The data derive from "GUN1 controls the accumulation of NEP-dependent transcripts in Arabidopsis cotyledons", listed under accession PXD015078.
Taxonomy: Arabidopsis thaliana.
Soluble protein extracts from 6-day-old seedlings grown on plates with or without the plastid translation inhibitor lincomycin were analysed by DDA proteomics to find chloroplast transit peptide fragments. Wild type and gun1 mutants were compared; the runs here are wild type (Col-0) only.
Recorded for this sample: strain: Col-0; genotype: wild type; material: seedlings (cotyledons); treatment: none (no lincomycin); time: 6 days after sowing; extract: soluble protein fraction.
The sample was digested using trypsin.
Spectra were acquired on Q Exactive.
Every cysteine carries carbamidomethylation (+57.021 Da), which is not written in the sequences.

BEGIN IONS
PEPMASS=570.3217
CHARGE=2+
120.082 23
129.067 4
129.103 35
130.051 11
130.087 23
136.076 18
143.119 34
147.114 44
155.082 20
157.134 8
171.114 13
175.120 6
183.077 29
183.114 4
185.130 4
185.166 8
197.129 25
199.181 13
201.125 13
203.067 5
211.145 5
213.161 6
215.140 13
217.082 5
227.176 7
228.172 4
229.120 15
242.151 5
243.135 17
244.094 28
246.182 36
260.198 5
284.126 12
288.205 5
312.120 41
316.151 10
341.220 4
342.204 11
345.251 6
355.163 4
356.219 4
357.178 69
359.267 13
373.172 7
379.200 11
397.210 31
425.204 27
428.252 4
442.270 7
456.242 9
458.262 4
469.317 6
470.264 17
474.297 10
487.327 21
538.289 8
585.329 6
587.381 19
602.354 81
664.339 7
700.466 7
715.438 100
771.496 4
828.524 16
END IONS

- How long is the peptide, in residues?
  The peptide is 10 residues long.

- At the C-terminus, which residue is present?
  K, that is, lysine.

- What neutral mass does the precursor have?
  Mass (neutral) 1138.629 Da, computed as (m/z − 1.00728) × 2.

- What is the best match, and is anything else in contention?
  (-17.03)-QAEIIDQLVK
Probability: 0.99
Close rivals: -

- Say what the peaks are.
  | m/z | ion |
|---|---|
| 129.10 | y1-H2O |
| 130.09 | y1-NH3 |
| 147.11 | y1 |
| 155.08 | a2 |
| 183.08 | b2 |
| 185.17 | int(LV-CO) |
| 199.18 | int(II-CO) |
| 201.13 | int(ID-CO) |
| 213.16 | int(LV) |
| 215.14 | int(EI-CO) |
| 227.18 | int(II) |
| 228.17 | y2-H2O |
| 229.12 | int(ID) |
| 242.15 | int(QL) |
| 243.14 | int(EI) |
| 244.09 | int(DQ) |
| 246.18 | y2 |
| 284.13 | a3 |
| 312.12 | b3 |
| 341.22 | int(QLV) |
| 342.20 | int(IID) |
| 356.22 | int(EII) |
| 357.18 | int(IDQ) |
| 359.27 | y3 |
| 397.21 | a4 |
| 425.20 | b4 |
| 469.32 | y4-H2O |
| 470.26 | int(IIDQ) |
| 487.33 | y4 |
| 538.29 | b5 |
| 585.33 | y5-NH3 |
| 602.35 | y5 |
| 715.44 | y6 |
| 828.52 | y7 |

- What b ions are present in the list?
  b2, b3, b4 and b5.

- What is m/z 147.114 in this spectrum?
  The annotation at m/z 147.114 is y1, which stands for the last residue (K), charge 1+.